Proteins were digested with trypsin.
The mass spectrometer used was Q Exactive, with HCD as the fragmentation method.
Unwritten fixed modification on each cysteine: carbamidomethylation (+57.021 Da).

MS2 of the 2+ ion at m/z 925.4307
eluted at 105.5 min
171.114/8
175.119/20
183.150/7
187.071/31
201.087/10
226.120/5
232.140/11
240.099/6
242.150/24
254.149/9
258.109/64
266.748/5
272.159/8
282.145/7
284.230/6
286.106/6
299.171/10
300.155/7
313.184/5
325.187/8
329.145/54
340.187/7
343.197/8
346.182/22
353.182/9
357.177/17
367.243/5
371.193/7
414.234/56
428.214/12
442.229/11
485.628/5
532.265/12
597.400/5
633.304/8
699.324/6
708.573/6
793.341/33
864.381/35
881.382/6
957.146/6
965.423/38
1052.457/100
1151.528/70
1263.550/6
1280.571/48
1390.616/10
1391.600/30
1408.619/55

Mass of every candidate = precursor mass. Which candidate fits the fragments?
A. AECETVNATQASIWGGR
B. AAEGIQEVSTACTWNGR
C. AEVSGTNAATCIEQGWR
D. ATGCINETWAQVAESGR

B. Matched b and y ion counts: 3 for A, 15 for B, 3 for C and 2 for D.

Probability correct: 99%
Ion assignments:
- int. GI, 171.11
- y1, 175.12
- int. EG, 187.07
- int. AE, 201.09
- y2, 232.14
- int. QE-18, 240.10
- int. IQ, 242.15
- int. QE, 258.11
- int. EGI-18, 282.15
- int. GIQ, 299.17
- int. EGI, 300.16
- b4, 329.15
- y3, 346.18
- int. IQE-18, 353.18
- int. QEV, 357.18
- int. IQE, 371.19
- a5, 414.23
- int. EGIQ, 428.21
- b5, 442.23
- y4, 532.27
- y5, 633.30
- b7, 699.32
- y6, 793.34
- y7, 864.38
- y8, 965.42
- y9, 1052.46
- y10, 1151.53
- y11-17, 1263.55
- y11, 1280.57
- y12-18, 1390.62
- y12-17, 1391.60
- y12, 1408.62